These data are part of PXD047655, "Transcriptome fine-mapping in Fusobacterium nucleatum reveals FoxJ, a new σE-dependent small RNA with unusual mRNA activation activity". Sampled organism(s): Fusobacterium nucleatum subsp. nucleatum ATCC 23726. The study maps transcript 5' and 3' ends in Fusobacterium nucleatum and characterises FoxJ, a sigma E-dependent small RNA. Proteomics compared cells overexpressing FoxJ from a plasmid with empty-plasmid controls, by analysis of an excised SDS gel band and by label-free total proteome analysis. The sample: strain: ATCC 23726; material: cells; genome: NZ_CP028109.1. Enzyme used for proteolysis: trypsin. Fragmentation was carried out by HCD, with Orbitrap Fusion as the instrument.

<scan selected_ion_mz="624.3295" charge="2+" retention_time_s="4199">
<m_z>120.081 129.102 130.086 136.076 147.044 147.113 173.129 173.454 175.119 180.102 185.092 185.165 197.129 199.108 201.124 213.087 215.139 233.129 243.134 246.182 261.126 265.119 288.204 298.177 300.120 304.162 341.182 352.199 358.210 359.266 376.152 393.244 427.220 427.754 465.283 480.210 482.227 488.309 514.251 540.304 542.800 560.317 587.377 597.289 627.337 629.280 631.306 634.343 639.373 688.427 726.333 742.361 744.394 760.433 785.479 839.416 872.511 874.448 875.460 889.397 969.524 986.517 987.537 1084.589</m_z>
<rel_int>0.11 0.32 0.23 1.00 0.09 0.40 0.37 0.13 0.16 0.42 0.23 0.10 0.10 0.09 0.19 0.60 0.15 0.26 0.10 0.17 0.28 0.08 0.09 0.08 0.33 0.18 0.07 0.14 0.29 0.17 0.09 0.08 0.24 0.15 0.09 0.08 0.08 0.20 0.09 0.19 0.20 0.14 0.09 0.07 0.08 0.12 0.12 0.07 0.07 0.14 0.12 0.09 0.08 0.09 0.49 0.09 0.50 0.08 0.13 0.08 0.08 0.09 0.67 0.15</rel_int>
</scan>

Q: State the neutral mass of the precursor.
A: Take the m/z, subtract 1.00728, multiply what remains by 2, and you get 1246.644 Da.

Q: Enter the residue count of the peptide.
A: Its length is 11 residues.

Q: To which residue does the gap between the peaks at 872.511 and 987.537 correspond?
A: Spacing 115.026 -> aspartate (D), residue mass 115.027.

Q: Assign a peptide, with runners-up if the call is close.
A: YPDSPTVELVK, 0.99

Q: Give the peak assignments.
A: 129.102 y1-H2O; 130.086 y1-NH3; 136.076 imm. Y; 147.113 y1; 173.129 internal TV-CO; 185.092 internal SP; 199.108 internal PT; 201.124 internal TV; 213.087 internal PD; 215.139 internal EL-CO; 233.129 a2; 243.134 internal EL; 246.182 y2; 261.126 b2; 298.177 internal PTV; 300.120 internal PDS; 359.266 y3; 376.152 b3; 393.244 y7²⁺; 427.220 internal PTVE; 427.754 y8-H2O²⁺; 488.309 y4; 540.304 internal PTVEL; 542.800 y10²⁺; 587.377 y5; 597.289 internal PDSPTV; 639.373 internal PTVELV; 688.427 y6; 785.479 y7; 872.511 y8; 889.397 b8; 969.524 y9-H2O; 987.537 y9; 1084.589 y10
Looks chimeric with: IM[Oxidation]LELDGTPNK, 2+, precursor 623.82. Ions: 358.210 y3; 631.306 y6; 744.394 y7; 986.517 y9